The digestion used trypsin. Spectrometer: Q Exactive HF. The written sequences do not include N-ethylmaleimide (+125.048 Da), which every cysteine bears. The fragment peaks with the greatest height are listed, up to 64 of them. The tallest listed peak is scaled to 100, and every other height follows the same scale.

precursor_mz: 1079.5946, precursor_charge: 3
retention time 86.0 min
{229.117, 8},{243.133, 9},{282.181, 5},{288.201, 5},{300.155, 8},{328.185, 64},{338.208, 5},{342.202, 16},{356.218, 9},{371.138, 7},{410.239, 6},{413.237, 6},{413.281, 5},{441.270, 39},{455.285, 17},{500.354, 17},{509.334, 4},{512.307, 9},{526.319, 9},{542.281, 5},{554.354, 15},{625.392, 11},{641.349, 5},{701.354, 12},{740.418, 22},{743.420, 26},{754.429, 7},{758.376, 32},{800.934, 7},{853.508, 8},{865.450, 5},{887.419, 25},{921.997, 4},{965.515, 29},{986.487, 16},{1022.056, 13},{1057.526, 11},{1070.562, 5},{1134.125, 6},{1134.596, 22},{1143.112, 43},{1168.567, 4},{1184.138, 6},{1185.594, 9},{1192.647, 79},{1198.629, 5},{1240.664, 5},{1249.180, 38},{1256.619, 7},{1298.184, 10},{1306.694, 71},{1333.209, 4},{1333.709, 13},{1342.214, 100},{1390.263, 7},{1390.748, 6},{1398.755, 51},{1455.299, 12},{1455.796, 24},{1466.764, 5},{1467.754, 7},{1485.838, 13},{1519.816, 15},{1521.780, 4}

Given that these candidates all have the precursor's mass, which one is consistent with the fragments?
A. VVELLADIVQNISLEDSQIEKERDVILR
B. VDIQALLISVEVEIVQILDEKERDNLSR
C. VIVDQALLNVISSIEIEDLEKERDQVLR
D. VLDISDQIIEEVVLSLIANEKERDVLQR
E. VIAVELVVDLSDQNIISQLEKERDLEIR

A fits best. Count of matched b and y ions: 23 for A, 2 for B, 1 for C, 4 for D and 4 for E.

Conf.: very strong
Assigned peaks:
- 229.117: internal VE
- 243.133: internal EL
- 288.201: y2+
- 300.155: internal LAD
- 328.185: b3+
- 338.208: internal ELL-H2O
- 342.202: internal VEL
- 356.218: internal ELL
- 413.237: internal LLAD
- 441.270: b4+
- 455.285: internal VELL
- 500.354: y4+
- 554.354: b5+
- 625.392: b6+
- 740.418: b7+
- 743.420: y12++
- 800.934: y13++
- 853.508: b8+
- 865.450: y14++
- 921.997: y15++
- 965.515: y16++
- 1022.056: y17++
- 1070.562: y18-NH3++
- 1134.596: y19-NH3++
- 1143.112: y19++
- 1184.138: y20-NH3++
- 1192.647: y20++
- 1240.664: y21-NH3++
- 1249.180: y21++
- 1298.184: y22-NH3++
- 1306.694: y22++
- 1333.209: y23-H2O++
- 1333.709: y23-NH3++
- 1342.214: y23++
- 1398.755: y24++
- 1455.299: y25++
- 1455.796: y25++ isotope
- 1466.764: b26-NH3++
- 1485.838: y12+
- 1519.816: y26++